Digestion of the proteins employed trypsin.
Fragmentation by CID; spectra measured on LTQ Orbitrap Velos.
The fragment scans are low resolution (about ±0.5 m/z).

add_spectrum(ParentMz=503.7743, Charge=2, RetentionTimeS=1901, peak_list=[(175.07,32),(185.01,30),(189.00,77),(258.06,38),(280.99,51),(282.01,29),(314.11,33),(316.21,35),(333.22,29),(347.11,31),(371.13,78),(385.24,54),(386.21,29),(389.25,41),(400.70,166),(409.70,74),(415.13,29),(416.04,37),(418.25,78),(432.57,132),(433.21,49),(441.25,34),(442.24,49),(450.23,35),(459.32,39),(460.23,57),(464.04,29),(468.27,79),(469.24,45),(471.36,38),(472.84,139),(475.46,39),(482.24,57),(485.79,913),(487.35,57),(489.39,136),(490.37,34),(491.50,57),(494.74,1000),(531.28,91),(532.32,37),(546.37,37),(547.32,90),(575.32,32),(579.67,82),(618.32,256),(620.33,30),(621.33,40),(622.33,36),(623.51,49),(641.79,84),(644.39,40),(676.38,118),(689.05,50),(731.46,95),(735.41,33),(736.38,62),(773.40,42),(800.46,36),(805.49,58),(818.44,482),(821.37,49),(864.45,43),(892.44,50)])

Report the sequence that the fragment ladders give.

Taking the precursor at m/z 503.7743 with its charge of 2+, we get a neutral mass of 1005.534 Da.

y fragments, read from the C-terminus, starting with one water and one proton (19.018):
y? 333.22: +314.20 = a gap that could be K/Q + W
y? 547.32: +214.10 = a gap that could be D + V, or L/I + T
y? 618.32: +71.00 = A
y? 731.46: +113.14 = L/I
y? 818.44: +86.98 = S
Delta (MH+ - last y): 188.10 = a gap that could be G + M, or S + T

From the N-terminus, the b series, with one proton (1.007) as its origin:
b2 189.00: +187.99 = a gap that could be G + M, or S + T
b4 389.25: +200.25 = a gap that could be A + E, or L/I + S, or T + V
b5 460.23: +70.98 = A
b6 575.32: +115.09 = D
b8 773.40: +198.08 = a gap that could be P + T, or V + V
Remainder from the last b ion to MH+ minus water: 215.13 = a gap that could be K/Q + S, or N + T

From b 575.32, y 333.22 and the neutral mass: 99.01 = V
From b 773.40, y 333.22 and the neutral mass: 99.07 = V

These singly charged ions give only part of the sequence: [187.99 Da]SLADVV[215.13 Da]. L stands for leucine or isoleucine, which have the same mass.

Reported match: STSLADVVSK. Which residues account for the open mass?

187.99 = ST (calculated 188.080)
215.13 = SK (calculated 215.127)
Calculated mass 1005.534 Da; observed 1005.534 Da.

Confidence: 99%
Identified fragments:
  189.00 b2
  258.06 b3-H2O
  316.21 y3-NH3
  333.22 y3
  371.13 b4-H2O
  389.25 b4
  400.70 y8-H2O^2+
  442.24 b5-H2O
  460.23 b5
  494.74 prec-H2O^2+
  547.32 y5
  575.32 b6
  618.32 y6
  731.46 y7
  773.40 b8
  800.46 y8-H2O
  818.44 y8